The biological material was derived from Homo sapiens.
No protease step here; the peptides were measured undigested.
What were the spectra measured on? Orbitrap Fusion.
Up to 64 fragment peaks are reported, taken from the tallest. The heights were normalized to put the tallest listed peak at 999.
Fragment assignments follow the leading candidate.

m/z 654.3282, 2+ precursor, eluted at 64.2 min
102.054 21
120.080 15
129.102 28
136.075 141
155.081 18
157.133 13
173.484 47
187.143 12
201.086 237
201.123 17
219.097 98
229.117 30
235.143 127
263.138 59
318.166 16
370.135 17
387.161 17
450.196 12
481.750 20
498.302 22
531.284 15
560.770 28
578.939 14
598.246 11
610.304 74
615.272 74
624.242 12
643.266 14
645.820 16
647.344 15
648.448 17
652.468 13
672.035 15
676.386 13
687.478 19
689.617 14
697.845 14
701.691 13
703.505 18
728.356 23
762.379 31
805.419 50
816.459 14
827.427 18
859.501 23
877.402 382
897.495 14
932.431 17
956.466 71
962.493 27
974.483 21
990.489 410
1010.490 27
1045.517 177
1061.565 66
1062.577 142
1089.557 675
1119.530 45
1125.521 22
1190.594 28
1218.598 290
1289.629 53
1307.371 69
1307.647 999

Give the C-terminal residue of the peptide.
It is alanine (A).

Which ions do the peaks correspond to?
219.097 -> y2 +EA, 318.166 -> y3 +V, 932.431 -> y8, 1045.517 -> y9 +L, 263.138 -> b2 +YV, 647.344 -> b5 +LDR, 762.379 -> b6 +D, 877.402 -> b7 +D, 990.489 -> b8 +L, 1089.557 -> b9 +V, 1218.598 -> b10 +E, 201.086 -> y2-H2O, 235.143 -> a2, 962.493 -> a8, 1061.565 -> a9, 645.820 -> parent-NH3^2, 1307.647 -> parent, 201.123 -> LD-CO internal, 229.117 -> LD internal, 387.161 -> DRD internal, 102.054 -> Imm-E, 136.075 -> Imm-Y

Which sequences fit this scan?
YVLDRDDLVEA
How sure: 0.99

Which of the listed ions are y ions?
y2, y3, y8 and y9.

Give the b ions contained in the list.
b2, b5, b6, b7, b8, b9 and b10.

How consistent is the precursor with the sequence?
The theoretical m/z is 654.3275, which gives an error of +1.0 ppm.

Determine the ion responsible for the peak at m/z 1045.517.
At m/z 1045.517: y9, corresponding to the last 9 residues (LDRDDLVEA), charge 1+.